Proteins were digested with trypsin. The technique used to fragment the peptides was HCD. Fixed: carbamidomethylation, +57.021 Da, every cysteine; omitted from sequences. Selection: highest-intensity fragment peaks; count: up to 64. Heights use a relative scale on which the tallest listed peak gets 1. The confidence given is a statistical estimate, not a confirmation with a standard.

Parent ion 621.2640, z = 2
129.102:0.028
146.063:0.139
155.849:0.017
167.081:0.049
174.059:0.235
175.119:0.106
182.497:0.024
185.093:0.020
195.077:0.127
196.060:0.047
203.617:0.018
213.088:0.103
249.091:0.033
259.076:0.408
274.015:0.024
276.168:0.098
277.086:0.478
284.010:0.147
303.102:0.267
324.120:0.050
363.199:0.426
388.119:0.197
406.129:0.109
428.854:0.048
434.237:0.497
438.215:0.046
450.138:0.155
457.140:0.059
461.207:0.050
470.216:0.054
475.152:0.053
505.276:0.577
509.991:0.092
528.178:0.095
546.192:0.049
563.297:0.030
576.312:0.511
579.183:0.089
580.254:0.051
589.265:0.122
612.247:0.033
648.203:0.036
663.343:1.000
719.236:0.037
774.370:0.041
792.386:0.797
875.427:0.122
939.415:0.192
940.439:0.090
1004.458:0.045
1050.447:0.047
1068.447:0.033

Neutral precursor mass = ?
Evaluating 2 × (m/z − 1.00728) gives 1240.513 Da.

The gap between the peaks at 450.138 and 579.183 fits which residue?
The spacing of 129.045 matches glutamate (E), whose residue mass is 129.043.

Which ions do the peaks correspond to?
175.119 y1
276.168 y2
363.199 y3
434.237 y4
505.276 y5
576.312 y6
663.343 y7
792.386 y8
939.415 y9
470.216 y9++
174.059 b1
303.102 b2
450.138 b3
579.183 b4
774.370 y8-H2O
875.427 y9-CH4SO
438.215 y9-CH4SO++
461.207 y9-H2O++
1050.447 y10-H2O
648.203 b5-H2O
719.236 b6-H2O
146.063 a1
589.265 parent-CH4SO++
249.091 internal EM(ox)-CO
259.076 internal EM(ox)-H2O
277.086 internal EM(ox)
388.119 internal EM(ox)E-H2O
406.129 internal EM(ox)E

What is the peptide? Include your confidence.
(ac)-MEM(ox)ESAAASTR
ID confidence: 99%
Also possible: nothing close

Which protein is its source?
Kelch-like protein 10 (KLHL10, Q6JEL2), residues 1 to 11.

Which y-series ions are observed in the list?
y1, y2, y3, y4, y5, y6, y7, y8 and y9.